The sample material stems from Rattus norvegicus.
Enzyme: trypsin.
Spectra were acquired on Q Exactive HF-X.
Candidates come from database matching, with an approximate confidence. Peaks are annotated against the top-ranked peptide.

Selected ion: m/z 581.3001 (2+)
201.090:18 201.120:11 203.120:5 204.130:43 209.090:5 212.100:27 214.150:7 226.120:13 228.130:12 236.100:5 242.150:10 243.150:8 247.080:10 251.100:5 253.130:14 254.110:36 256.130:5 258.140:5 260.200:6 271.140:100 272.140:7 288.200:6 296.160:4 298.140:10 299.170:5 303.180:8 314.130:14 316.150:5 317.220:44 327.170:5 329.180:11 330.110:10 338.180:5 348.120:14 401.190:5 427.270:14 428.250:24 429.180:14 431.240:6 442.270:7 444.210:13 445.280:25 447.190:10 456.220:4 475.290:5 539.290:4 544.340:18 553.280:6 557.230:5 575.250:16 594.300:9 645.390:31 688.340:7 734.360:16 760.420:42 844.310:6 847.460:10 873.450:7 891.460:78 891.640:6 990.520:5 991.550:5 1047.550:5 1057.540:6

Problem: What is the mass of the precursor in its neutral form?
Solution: It comes to 1160.586 Da, via (m/z − 1.00728) × 2.

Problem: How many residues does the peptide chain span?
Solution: 11 residues.

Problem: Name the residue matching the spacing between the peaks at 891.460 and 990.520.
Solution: Peak-to-peak difference 99.060; matches valine (V), residue mass 99.068.

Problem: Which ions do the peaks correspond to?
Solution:
y3	317.220
y4	445.280
y5	544.340
y6	645.390
y7	760.420
y8	891.460
y9	990.520
y10	1047.550
b3	271.140
y4-NH3	428.250
y8-H2O	873.450
b3-H2O	253.130
b3-NH3	254.110
a3	243.150
internal QI	242.150
internal DTV-H2O	298.140
internal QIG	299.170
internal DTV	316.150
internal TVQ	329.180
internal MDT-H2O	330.110
internal MDT	348.120
internal DTVQ	444.210
internal VMDT	447.190

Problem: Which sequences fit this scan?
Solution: NGVMDTVQIGK [0.99]

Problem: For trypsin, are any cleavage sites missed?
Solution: It has none.

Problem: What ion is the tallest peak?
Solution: At m/z 271.140: b3, corresponding to the first 3 residues (NGV), charge 1+.

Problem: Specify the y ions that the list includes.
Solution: y3, y4, y5, y6, y7, y8, y9 and y10.

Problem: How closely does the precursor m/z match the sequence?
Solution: Calculated m/z: 581.3003; error: -0.3 ppm.